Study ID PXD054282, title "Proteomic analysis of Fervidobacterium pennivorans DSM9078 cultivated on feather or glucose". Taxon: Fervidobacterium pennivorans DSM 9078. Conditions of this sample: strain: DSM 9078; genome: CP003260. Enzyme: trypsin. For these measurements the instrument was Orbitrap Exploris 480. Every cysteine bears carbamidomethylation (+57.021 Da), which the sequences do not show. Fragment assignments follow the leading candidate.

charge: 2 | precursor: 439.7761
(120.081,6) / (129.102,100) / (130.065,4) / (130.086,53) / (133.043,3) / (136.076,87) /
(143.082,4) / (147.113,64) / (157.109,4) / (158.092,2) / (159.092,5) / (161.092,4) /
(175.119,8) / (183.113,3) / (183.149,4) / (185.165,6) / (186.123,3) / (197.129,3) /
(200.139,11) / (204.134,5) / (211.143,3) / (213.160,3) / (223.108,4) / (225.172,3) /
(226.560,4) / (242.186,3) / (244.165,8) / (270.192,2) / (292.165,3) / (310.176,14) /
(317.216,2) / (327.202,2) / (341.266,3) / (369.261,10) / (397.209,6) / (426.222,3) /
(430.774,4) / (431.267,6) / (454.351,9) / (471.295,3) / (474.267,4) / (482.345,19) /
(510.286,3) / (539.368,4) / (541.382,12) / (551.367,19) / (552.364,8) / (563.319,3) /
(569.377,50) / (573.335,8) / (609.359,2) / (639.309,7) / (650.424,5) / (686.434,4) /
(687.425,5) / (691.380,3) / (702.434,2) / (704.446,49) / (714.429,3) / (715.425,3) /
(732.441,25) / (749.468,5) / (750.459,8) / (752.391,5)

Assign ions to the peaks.
129.102,y1-18
130.086,y1-17
136.076,imm. Y
147.113,y1
185.165,IV-28 internal
213.160,IV internal
270.192,b2
292.165,y2-18
310.176,y2
341.266,a3
369.261,b3
397.209,y3
430.774,precursor-18^2
431.267,precursor-17^2
454.351,a4
482.345,b4
541.382,a5
551.367,b5-18
569.377,b5
609.359,y5
704.446,a6
714.429,b6-18
732.441,b6

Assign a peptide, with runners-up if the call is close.
RIVLSYK
Reliability: secure, 99%

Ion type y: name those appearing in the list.
y1, y2, y3 and y5.

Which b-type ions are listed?
b2, b3, b4, b5 and b6.

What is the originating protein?
(E)-4-hydroxy-3-methyl-but-2-enyl pyrophosphate reductase (Ferpe_1885, H9UEJ1), residues 650 to 656.